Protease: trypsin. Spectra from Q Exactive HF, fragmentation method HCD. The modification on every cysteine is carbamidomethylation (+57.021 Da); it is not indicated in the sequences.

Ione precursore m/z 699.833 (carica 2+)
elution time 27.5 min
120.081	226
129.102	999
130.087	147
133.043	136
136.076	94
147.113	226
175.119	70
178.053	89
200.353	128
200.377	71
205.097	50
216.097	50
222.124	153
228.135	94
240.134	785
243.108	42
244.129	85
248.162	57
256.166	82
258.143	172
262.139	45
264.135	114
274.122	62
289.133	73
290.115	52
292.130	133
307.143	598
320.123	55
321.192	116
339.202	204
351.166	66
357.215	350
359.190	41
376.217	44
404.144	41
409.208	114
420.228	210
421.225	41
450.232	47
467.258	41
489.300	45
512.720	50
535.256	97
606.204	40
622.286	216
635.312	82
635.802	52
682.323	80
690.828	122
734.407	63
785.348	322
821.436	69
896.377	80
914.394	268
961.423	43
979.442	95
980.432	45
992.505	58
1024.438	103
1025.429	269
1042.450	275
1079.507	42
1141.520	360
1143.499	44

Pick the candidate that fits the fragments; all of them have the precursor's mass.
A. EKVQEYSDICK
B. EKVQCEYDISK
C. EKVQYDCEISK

A
Ion matches (b and y): 13 for A, 7 for B and 7 for C.

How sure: near certain
Fragment annotation:
y1: 147.11
y2: 307.14
y3: 420.23
y4: 535.26
y5: 622.29
y6: 785.35
y7: 914.39
y8: 1042.45
y9: 1141.52
y10++: 635.31
b2: 258.14
b3: 357.22
b8: 979.44
y1-H2O: 129.10
y1-NH3: 130.09
y2-H2O: 289.13
y2-NH3: 290.12
y7-H2O: 896.38
y8-H2O: 1024.44
y8-NH3: 1025.43
y8-H2O++: 512.72
b2-H2O: 240.13
b3-H2O: 339.20
b4-H2O: 467.26
b8-H2O: 961.42
p-H2O++: 690.83
internal VQ: 228.14
internal IC: 274.12
C(cam) immonium: 133.04
Y immonium: 136.08